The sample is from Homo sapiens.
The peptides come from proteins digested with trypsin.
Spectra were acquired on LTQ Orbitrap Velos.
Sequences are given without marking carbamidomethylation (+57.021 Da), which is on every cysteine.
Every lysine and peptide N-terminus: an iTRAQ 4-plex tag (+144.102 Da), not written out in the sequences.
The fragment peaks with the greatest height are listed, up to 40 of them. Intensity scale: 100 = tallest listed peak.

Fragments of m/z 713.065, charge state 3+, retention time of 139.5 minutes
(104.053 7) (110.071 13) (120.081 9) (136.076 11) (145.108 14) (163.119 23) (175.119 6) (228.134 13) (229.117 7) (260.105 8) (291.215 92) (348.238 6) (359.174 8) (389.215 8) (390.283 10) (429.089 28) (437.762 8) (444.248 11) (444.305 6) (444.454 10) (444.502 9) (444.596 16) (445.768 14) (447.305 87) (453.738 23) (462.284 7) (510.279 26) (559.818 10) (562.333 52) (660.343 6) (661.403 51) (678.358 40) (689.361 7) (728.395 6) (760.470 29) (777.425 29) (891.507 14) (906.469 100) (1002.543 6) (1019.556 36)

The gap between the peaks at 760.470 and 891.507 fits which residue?
A residue mass of 131.040, that of methionine (M), matches the observed gap of 131.037.

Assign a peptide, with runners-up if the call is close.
{"LGFSEVELVQMVVDGVK": "99%"}

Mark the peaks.
mz,ion
291.215,y1+
390.283,y2+
447.305,y3+
562.333,y4+
661.403,y5+
760.470,y6+
891.507,y7+
559.818,y9++
462.284,b3+
678.358,b5+
777.425,b6+
906.469,b7+
1019.556,b8+
1002.543,y8-NH3+
660.343,b5-H2O+
228.134,int. VQ
229.117,int. EV
260.105,int. QM
359.174,int. VQM
104.053,Imm-M
120.081,Imm-F
145.108,intact tag

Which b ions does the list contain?
b3, b5, b6, b7 and b8.

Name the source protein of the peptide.
Creatine kinase B-type (CKB, P12277), residues 342 to 358.

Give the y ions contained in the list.
y1, y2, y3, y4, y5, y6, y7 and y9.

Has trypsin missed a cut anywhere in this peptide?
Zero missed sites.